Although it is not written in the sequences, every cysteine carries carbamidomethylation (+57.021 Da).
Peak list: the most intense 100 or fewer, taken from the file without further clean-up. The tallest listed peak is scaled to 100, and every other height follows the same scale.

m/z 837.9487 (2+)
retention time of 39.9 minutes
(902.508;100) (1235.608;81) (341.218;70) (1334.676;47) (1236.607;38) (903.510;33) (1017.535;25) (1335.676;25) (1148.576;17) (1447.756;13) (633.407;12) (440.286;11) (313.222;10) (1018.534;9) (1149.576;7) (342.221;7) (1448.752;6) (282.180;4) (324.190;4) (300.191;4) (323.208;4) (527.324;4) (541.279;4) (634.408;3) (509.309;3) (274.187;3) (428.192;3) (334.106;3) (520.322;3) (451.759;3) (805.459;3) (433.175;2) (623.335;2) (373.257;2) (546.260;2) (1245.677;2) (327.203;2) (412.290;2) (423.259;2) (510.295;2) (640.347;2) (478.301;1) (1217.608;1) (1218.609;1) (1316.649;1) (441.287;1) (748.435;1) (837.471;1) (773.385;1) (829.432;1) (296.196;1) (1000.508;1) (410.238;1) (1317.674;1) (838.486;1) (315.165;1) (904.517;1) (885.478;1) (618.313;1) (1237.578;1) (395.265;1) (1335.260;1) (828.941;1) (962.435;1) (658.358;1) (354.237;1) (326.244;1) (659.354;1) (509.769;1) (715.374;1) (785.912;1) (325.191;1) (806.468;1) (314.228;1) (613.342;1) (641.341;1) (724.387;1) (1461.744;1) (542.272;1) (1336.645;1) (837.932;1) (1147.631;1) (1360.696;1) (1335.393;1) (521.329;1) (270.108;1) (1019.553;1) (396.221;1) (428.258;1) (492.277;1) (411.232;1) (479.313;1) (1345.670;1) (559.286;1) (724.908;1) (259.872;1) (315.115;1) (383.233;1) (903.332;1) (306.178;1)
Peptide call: NLLVSMDPGDLFVVR 99%
Calculated monoisotopic mass: 1673.8811 Da; Mass error: +1.1 ppm; Matched intensity: 92%; Bond coverage: 12 of 14; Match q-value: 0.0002; Protein match: carbonic anhydrase (cynT, Q1D328); Species: Myxococcus xanthus; Precursor neutral mass: 1673.883 Da; Peptide ends: one end was not made by the enzyme; Order taken from the database: N1-L2, V14-R15
What each peak is:
m/z 902.508: y8
m/z 1235.608: y11
m/z 341.218: b3
m/z 1334.676: y12
m/z 1236.607: y11 M+1
m/z 903.510: y8 M+1
m/z 1017.535: y9
m/z 1335.676: y12 M+1
m/z 1148.576: y10
m/z 1447.756: y13
m/z 633.407: y5
m/z 440.286: b4
m/z 313.222: a3
m/z 1018.534: y9 M+1
m/z 1149.576: y10 M+1
m/z 342.221: b3 M+1
m/z 1448.752: y13 M+1
m/z 282.180: int. LVS-H2O
m/z 324.190: b3-NH3
m/z 300.191: int. LVS
m/z 323.208: b3-H2O
m/z 634.408: y5 M+1
m/z 509.309: b5-H2O
m/z 274.187: y2
m/z 334.106: int. SMD
m/z 520.322: y4
m/z 451.759: y8++
m/z 805.459: y7
m/z 433.175: int. VSMD
m/z 373.257: y3
m/z 412.290: a4
m/z 423.259: b4-NH3
m/z 510.295: b5-NH3
m/z 640.347: b6-H2O
m/z 441.287: b4 M+1
m/z 748.435: y6
m/z 773.385: b7
m/z 829.432: p-NH3++
m/z 1000.508: y9-NH3
m/z 904.517: y8 M+2
m/z 885.478: y8-NH3
m/z 618.313: y11++
m/z 828.941: p-H2O++
m/z 658.358: b6
m/z 326.244: int. LLV
m/z 715.374: y13-H2O++
m/z 325.191: b3-NH3 M+1
m/z 806.468: y7 M+1
m/z 314.228: a3 M+1
m/z 724.387: y13++
m/z 521.329: y4 M+1
m/z 270.108: int. DPG

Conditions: The sample analysed here came from Myxococcus xanthus DK 1622. Recorded for this sample: strain: DK1622 background; material: cells. The protein sample was treated with trypsin for digestion. The instrument was Orbitrap Exploris 480, and the fragmentation method was HCD.